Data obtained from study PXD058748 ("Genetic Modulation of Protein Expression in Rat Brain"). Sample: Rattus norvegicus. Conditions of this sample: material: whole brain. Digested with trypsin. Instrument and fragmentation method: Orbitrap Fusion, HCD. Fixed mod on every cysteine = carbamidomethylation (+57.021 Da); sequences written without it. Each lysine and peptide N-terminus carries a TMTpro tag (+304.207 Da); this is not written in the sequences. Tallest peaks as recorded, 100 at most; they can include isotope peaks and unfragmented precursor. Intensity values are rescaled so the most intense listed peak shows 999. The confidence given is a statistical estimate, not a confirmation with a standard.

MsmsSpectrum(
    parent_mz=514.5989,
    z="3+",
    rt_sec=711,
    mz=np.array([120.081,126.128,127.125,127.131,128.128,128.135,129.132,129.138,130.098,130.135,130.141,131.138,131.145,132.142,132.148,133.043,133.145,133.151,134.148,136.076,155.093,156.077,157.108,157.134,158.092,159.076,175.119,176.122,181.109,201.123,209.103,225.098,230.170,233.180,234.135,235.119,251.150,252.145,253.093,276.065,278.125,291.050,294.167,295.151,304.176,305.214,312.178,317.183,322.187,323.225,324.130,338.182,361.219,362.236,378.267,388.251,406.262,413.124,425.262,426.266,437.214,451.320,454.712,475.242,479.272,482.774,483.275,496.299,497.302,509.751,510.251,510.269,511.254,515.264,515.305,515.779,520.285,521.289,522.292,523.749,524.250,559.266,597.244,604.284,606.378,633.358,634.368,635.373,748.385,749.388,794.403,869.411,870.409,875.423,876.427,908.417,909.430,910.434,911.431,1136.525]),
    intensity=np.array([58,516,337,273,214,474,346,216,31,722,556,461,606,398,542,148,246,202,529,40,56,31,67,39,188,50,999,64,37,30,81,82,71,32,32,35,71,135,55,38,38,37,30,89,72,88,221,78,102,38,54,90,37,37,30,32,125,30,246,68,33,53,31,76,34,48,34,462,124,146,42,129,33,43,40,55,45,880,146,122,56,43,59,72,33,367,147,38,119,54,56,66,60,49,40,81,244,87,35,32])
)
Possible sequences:
- TDLCDHALHR, probability 0.99
Monoisotopic mass: 1540.7741 Da
Mass error: +0.5 ppm
Backbone bonds with an ion: 9 of 9
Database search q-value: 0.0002
Protein: Canopy 2 homolog (Zebrafish) (Cnpy2, A0A8I6APW9)
Residues: 168-177
Protein's organism: Rattus norvegicus
Labelled peaks:
- 175.119: y1
- 521.289: b2
- 130.135: reporter ion
- 131.145: reporter ion
- 130.141: reporter ion
- 132.148: reporter ion
- 134.148: reporter ion
- 126.128: reporter ion
- 128.135: reporter ion
- 496.299: y4
- 131.138: reporter ion
- 132.142: reporter ion
- 633.358: y5
- 129.132: reporter ion
- 127.125: reporter ion
- 127.131: reporter ion
- 425.262: y3
- 133.145: reporter ion
- 909.430: b5
- 312.178: y2
- 129.138: reporter ion
- 128.128: reporter ion
- 133.151: reporter ion
- 158.092: y1-NH3
- 133.043: imm(C(cam))
- 522.292: b2 isotope
- 406.262: b1
- 497.302: y4 isotope
- 523.749: b6++
- 748.385: y6
- 322.187: int. HAL
- 295.151: y2-NH3
- 305.214: whole tag
- 910.434: b5 isotope
- 225.098: int. DH-CO
- 908.417: y7
- 209.103: int. HA
- 317.183: y5++
- 251.150: int. LH
- 426.266: y3 isotope
- 157.108: y1-H2O
- 176.122: y1 isotope
- 794.403: b4
- 524.250: b6++ isotope
- 253.093: int. DH
- 749.388: y6 isotope
- 324.130: int. DHA
- 559.266: b7++
- 276.065: int. CD
- 181.109: int. HA-CO
- 911.431: b5 2nd isotope
- 479.272: y4-NH3
- 437.214: int. DHAL
- 606.378: a3
- 1136.525: y9
- 454.712: y7++
- 294.167: y2-H2O
- 413.124: int. CDH
- 378.267: a1